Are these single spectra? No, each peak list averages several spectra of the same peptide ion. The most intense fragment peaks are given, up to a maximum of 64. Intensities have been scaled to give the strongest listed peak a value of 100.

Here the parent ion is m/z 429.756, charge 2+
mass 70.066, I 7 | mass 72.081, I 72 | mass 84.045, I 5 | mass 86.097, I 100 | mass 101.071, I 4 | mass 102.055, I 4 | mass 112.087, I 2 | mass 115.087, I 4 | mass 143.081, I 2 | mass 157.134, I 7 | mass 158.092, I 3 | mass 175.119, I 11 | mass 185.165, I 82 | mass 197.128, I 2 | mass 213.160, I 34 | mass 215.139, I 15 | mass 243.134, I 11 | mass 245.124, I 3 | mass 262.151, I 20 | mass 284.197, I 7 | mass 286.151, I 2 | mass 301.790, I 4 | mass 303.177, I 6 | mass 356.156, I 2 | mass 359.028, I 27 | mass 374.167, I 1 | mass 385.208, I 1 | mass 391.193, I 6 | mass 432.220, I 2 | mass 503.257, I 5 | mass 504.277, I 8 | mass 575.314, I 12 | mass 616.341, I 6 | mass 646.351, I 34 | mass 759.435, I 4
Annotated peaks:
175.119 y1 +R
262.151 y2 +S
391.193 y3 +E
504.277 y4 +L
575.314 y5 +A
646.351 y6 +A
759.435 y7 +L
213.160 b2 +VL
284.197 b3 +A
158.092 y1-NH3
245.124 y2-NH3
374.167 y3-NH3
185.165 a2
115.087 int. AA-CO
143.081 int. AA
215.139 int. LE-CO
243.134 int. LE
385.208 int. AALE
72.081 imm. V
84.045 imm. E-H2O
86.097 imm. L/I
102.055 imm. E
112.087 imm. R-NH3
Peptide: VLAALESR
Confidence in the match: 99%
Not ruled out: none
Mods: none | Formula: C37H67N11O12 | Calculated mass: 857.4971 Da | Matched intensity: 86% | Backbone bonds with an ion: 7 of 7 | Protein match: Chaperone protein ClpB (clpB, P63284) | Location: 112-119 | Organism: Escherichia coli | Order taken from the database: none

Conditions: This one is from Escherichia coli. Fragmentation: HCD.